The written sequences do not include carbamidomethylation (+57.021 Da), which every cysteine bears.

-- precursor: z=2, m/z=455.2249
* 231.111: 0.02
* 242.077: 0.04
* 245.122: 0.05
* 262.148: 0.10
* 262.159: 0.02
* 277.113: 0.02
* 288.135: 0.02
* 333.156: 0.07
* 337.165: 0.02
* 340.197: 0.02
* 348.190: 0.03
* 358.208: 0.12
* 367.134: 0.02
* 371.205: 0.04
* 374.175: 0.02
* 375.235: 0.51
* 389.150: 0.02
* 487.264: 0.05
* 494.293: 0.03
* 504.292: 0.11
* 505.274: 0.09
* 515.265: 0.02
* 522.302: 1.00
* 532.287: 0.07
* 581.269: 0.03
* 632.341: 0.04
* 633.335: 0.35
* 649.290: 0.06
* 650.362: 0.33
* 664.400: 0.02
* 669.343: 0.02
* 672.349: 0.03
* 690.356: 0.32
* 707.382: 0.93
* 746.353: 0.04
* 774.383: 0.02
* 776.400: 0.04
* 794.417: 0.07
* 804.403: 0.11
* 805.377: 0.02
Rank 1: DSGQFLSR
Probability correct: 99%
Modified residues: none; Precursor mass error: +0.1 ppm; Matched intensity: 84%; Cleavages seen: 6 of 7; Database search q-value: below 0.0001; Neutral mass: 908.435 Da; Residues whose order the peaks leave open: S7-R8
Fragment assignments:
* 231.111: 0.02 <unassigned>
* 242.077: 0.04 <b3-H2O>
* 245.122: 0.05 <y2-NH3>
* 262.148: 0.10 <y2>
* 262.159: 0.02 <unassigned>
* 277.113: 0.02 <unassigned>
* 288.135: 0.02 <unassigned>
* 333.156: 0.07 <int GQF>
* 337.165: 0.02 <unassigned>
* 340.197: 0.02 <unassigned>
* 348.190: 0.03 <int FLS>
* 358.208: 0.12 <y3-NH3>
* 367.134: 0.02 <unassigned>
* 371.205: 0.04 <unassigned>
* 374.175: 0.02 <unassigned>
* 375.235: 0.51 <y3>
* 389.150: 0.02 <unassigned>
* 487.264: 0.05 <unassigned>
* 494.293: 0.03 <unassigned>
* 504.292: 0.11 <y4-H2O>
* 505.274: 0.09 <y4-NH3>
* 515.265: 0.02 <unassigned>
* 522.302: 1.00 <y4>
* 532.287: 0.07 <unassigned>
* 581.269: 0.03 <unassigned>
* 632.341: 0.04 <unassigned>
* 633.335: 0.35 <y5-NH3>
* 649.290: 0.06 <unassigned>
* 650.362: 0.33 <y5>
* 664.400: 0.02 <unassigned>
* 669.343: 0.02 <unassigned>
* 672.349: 0.03 <unassigned>
* 690.356: 0.32 <y6-NH3>
* 707.382: 0.93 <y6>
* 746.353: 0.04 <unassigned>
* 774.383: 0.02 <unassigned>
* 776.400: 0.04 <y7-H2O>
* 794.417: 0.07 <y7>
* 804.403: 0.11 <unassigned>
* 805.377: 0.02 <unassigned>

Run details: Species sampled: Schizosaccharomyces pombe 927. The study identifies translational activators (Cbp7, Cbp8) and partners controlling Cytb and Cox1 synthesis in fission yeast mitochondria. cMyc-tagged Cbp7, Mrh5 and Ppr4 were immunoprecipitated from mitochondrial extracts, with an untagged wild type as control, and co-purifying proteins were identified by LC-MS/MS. Anti-cMyc immunoprecipitation from mitochondria (Mg2+), short SDS-PAGE migration, Coomassie staining, in-gel trypsin digestion; nanoElute C18 Aurora column 100 min gradient, timsTOF Pro PASEF DDA, m/z 100-1700. Experimental condition: material: mitochondria; extract: anti-cMyc immunoprecipitate. Digestion protease: trypsin. Instrument used: timsTOF Pro.